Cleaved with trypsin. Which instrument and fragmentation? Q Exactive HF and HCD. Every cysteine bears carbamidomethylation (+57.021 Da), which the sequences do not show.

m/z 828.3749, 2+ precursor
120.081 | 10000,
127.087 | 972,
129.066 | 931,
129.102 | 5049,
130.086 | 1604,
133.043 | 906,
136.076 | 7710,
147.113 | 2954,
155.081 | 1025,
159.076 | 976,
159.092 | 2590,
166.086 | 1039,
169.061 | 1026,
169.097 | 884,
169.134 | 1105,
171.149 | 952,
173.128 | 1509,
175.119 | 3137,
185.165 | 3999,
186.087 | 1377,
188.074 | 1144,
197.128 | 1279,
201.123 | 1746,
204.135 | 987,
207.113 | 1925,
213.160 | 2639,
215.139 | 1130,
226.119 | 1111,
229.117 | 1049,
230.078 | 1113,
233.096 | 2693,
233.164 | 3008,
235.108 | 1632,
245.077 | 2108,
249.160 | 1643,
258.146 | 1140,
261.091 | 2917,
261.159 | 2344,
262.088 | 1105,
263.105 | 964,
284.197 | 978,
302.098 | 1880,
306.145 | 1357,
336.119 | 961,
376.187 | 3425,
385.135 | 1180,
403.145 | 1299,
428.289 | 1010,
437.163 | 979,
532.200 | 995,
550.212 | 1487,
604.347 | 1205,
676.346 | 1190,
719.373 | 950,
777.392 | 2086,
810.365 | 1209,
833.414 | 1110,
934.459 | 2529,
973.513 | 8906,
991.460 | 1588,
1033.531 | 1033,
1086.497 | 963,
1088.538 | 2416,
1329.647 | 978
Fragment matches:
120.081,imm(F)
175.119,y1
207.113,a2
235.108,b2
437.163,b4
676.346,y6
777.392,y7
973.513,y9
1088.538,y10
Assignment: FSSDMDPVTAMAIDR
Match confidence: 99%
Theoretical neutral mass: 1654.7331 Da
Explained intensity: 26%
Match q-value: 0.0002
Measured neutral mass: 1654.735 Da
Stretches of unproven order: F1-S2, S3-D4, P7-V8, A10-D14